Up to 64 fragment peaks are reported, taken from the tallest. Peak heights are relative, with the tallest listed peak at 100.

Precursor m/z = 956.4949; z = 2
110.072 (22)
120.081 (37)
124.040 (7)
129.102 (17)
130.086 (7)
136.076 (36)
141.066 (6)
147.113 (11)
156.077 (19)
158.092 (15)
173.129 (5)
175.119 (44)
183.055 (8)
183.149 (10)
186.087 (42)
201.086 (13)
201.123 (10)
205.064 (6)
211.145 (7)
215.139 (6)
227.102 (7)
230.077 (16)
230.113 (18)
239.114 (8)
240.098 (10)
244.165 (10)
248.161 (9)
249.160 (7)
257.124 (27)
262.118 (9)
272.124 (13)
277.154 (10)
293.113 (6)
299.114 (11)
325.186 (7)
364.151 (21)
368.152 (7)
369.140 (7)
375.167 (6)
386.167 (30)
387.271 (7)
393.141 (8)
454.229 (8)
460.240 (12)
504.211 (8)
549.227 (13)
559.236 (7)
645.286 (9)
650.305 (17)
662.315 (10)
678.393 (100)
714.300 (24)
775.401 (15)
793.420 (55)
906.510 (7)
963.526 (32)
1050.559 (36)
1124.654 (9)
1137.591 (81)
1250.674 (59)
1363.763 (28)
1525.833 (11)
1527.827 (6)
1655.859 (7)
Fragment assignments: {"y1 +R": 175.119, "y3 +LV": 387.271, "y6 +GSF": 678.393, "y7 +N(+0.98)": 793.420, "y8 +I": 906.510, "y9 +G": 963.526, "y10 +S": 1050.559, "y11 +S": 1137.591, "y12 +L": 1250.674, "y13 +L": 1363.763, "y15 +EY": 1655.859, "b2 +NA": 186.087, "b3 +A": 257.124, "b4 +E": 386.167, "b5 +Y": 549.227, "b6 +L": 662.315, "b7 +L": 775.401, "b3-H2O": 239.114, "b3-NH3": 240.098, "b4-H2O": 368.152, "b4-NH3": 369.140, "b6-NH3": 645.286, "a2": 158.092, "int LS-CO": 173.129, "int AE": 201.086, "int LS": 201.123, "int YL-CO": 249.160, "int AAE": 272.124, "int YL": 277.154, "int EY": 293.113, "int AEY": 364.151, "F immonium": 120.081, "Y immonium": 136.076}
Best hit: NAAEYLLSSGIN(+0.98)GSFLVR
P(correct): 0.99
Chemical formula: C85H134N22O28
Theoretical neutral mass: 1910.9738 Da
Mass error: +0.8 ppm
Backbone bonds with an ion: 13 of 17
Protein's organism: Spodoptera frugiperda
Measured neutral mass: 1910.975 Da

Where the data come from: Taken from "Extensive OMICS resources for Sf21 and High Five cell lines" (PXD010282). The study covers Spodoptera frugiperda and Trichoplusia ni. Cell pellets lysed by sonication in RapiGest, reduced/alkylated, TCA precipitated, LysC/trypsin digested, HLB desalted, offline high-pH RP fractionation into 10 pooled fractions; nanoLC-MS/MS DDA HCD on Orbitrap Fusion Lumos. Conditions of this sample: strain: Sf21; material: cells; extract: tryptic peptides, high pH reversed-phase prefractionated; method: MaxQuant Andromeda peak list, HCD FTMS. Proteolysis was carried out with trypsin. Note that fragments of known charge are reported as if singly charged.